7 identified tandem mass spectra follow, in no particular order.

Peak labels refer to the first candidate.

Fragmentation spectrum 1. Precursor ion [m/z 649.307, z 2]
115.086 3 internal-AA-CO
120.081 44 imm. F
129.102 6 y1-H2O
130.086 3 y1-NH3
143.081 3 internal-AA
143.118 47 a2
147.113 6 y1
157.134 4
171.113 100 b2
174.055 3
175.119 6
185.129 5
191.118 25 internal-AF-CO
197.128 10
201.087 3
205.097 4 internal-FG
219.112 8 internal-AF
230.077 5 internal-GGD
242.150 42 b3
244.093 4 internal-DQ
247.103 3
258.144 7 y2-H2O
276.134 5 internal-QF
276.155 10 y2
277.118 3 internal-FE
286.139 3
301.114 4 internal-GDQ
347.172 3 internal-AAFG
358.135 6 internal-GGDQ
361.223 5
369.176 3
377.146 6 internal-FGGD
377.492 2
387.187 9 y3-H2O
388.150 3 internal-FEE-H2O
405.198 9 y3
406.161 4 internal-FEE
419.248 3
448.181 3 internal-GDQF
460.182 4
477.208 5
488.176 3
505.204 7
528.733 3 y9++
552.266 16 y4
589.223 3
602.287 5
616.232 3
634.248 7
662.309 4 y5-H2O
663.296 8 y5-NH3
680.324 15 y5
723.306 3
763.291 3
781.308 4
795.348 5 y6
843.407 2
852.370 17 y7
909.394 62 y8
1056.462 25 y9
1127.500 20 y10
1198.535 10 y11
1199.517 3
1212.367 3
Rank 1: VAAFGGDQFEEK (99%)
Molecular formula: C58H84N14O20 | Monoisotopic mass: 1296.5986 Da | Explained intensity: 84% | Cleavages seen: 11 of 11 | Source protein: Solute carrier family 15 member 2 (SLC15A2, Q16348) | Residues: 164-175 | Precursor neutral mass: 1296.599 Da | Residues the ladder does not order: none

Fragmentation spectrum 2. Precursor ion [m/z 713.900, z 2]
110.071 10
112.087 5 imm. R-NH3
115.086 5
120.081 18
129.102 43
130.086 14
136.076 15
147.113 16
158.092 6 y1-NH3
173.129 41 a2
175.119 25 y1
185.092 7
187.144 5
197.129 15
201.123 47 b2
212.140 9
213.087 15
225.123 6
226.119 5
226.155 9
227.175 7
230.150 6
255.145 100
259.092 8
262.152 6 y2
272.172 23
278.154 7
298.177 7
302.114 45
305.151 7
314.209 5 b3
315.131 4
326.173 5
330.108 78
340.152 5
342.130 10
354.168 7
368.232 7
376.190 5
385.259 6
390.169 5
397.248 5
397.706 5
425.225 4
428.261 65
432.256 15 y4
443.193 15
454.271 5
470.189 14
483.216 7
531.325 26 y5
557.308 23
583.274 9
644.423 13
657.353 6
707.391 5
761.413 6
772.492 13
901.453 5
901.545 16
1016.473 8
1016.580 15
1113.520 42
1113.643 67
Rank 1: SLLPDEQIVGISR (99%)
Molecular formula: C62H107N17O21 | Monoisotopic mass: 1425.7827 Da | Explained intensity: 17% | Cleavages seen: 6 of 12 | Source protein: Synaptotagmin-12 (SYT12, Q8IV01) | Residues: 195-207 | Precursor neutral mass: 1425.785 Da | Residues the ladder does not order: S1-L2, P4-I8, G10-I11

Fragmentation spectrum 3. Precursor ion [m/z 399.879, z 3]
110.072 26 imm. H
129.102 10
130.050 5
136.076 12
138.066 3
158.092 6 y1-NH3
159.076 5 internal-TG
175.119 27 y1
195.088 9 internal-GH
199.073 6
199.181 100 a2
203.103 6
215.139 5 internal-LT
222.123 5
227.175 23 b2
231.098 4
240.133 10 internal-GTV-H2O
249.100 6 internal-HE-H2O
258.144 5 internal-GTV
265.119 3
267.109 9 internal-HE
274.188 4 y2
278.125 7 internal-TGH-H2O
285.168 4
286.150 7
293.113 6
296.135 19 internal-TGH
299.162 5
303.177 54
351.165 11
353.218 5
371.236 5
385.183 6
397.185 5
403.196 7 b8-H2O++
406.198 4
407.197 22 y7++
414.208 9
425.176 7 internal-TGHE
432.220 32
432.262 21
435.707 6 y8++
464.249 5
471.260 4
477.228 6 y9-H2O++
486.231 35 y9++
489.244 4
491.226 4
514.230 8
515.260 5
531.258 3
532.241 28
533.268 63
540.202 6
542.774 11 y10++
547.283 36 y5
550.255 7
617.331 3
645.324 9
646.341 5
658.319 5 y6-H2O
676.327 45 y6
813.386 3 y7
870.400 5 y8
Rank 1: LLTGHEDGTVR (99%)
Molecular formula: C50H84N16O18 | Monoisotopic mass: 1196.6149 Da | Explained intensity: 54% | Cleavages seen: 8 of 10 | Precursor neutral mass: 1196.615 Da | Residues the ladder does not order: D7-T9

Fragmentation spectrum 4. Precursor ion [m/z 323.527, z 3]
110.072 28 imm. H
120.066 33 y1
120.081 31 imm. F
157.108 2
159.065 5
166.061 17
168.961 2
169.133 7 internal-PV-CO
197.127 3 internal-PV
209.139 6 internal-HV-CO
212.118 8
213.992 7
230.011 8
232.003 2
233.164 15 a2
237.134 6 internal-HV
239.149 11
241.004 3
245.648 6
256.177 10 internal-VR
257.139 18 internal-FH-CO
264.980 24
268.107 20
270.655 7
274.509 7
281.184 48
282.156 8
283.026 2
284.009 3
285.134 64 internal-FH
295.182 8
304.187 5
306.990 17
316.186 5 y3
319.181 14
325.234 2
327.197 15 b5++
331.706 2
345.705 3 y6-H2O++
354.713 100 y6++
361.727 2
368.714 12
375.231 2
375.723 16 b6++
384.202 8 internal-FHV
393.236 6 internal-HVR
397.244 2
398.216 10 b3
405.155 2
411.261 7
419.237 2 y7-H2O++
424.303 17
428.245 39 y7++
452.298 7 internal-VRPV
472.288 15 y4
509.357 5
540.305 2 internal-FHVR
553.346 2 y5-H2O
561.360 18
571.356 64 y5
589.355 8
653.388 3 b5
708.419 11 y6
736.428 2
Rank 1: LFHVRPVT (99%)
Molecular formula: C46H73N13O10 | Monoisotopic mass: 967.5603 Da | Explained intensity: 63% | Cleavages seen: 7 of 7 | Precursor neutral mass: 967.559 Da | Residues the ladder does not order: none

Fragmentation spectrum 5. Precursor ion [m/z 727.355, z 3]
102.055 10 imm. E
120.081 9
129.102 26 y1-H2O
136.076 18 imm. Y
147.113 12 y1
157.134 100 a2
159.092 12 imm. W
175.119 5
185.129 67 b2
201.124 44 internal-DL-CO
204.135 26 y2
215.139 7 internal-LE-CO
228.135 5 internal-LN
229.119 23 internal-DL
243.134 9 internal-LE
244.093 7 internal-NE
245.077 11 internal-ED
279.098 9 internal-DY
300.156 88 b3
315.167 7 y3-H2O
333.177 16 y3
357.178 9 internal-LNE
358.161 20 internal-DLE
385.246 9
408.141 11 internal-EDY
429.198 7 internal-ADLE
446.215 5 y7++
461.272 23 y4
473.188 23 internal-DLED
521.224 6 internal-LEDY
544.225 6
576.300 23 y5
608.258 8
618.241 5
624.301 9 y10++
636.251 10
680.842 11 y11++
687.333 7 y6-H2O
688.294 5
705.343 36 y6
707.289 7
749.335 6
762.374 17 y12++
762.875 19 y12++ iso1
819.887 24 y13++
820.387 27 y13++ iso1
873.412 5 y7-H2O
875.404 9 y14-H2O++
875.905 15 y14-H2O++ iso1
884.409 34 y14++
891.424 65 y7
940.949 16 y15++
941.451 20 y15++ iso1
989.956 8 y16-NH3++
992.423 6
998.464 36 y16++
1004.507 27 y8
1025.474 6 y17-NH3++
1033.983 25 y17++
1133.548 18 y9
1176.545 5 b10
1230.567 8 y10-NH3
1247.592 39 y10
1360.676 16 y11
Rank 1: LADLEDYLNELWEDKEGK (99%)
Molecular formula: C97H146N22O35 | Monoisotopic mass: 2179.0321 Da | Explained intensity: 94% | Cleavages seen: 17 of 17 | Precursor neutral mass: 2179.043 Da | Residues the ladder does not order: none

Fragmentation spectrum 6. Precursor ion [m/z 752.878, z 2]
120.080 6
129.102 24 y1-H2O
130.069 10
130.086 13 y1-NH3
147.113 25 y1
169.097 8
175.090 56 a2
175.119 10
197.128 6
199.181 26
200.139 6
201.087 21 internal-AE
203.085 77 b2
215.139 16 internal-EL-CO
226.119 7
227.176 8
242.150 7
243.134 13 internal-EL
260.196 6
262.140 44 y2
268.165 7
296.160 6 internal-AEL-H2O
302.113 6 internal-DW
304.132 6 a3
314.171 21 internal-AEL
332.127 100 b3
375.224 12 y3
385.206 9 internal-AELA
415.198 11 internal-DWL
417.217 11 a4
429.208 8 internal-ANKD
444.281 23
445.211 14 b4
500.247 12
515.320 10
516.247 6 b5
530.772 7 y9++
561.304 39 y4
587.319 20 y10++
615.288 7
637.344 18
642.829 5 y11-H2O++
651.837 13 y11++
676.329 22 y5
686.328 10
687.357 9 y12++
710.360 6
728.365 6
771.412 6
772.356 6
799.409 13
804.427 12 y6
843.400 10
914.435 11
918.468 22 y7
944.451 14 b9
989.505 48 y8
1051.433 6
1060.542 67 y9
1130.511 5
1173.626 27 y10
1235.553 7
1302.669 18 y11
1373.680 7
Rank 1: MAELAANKDWLDK (99%)
Molecular formula: C66H105N17O21S | Monoisotopic mass: 1503.7392 Da | Explained intensity: 75% | Cleavages seen: 12 of 12 | Source protein: Spectrin beta chain, non-erythrocytic 2 (SPTBN2, O15020) | Residues: 1323-1335 | Precursor neutral mass: 1503.741 Da | Residues the ladder does not order: none

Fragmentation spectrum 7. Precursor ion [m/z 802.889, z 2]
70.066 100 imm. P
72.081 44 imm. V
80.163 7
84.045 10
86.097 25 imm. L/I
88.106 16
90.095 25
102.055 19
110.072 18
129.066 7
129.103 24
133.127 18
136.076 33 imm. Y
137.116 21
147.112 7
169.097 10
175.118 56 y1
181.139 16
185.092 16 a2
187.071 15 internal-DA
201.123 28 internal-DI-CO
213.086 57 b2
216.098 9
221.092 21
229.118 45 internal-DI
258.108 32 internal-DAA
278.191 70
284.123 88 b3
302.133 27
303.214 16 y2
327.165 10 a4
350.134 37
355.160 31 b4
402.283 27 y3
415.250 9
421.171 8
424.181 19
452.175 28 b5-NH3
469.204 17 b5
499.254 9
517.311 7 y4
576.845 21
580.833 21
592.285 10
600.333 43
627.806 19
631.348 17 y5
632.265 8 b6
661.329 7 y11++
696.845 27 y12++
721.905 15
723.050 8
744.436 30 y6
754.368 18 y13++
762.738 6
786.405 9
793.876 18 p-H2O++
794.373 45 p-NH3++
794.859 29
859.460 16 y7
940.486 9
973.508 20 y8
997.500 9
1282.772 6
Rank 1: PDAANYNDINDVKR (99%)
Molecular formula: C67H105N21O25 | Monoisotopic mass: 1603.7590 Da | Explained intensity: 59% | Cleavages seen: 13 of 13 | Source protein: Inorganic pyrophosphatase (PPA1, Q15181) | Residues: 164-177 | Precursor neutral mass: 1603.763 Da | Residues the ladder does not order: none

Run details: Organism: Homo sapiens. Fragmentation technique: HCD.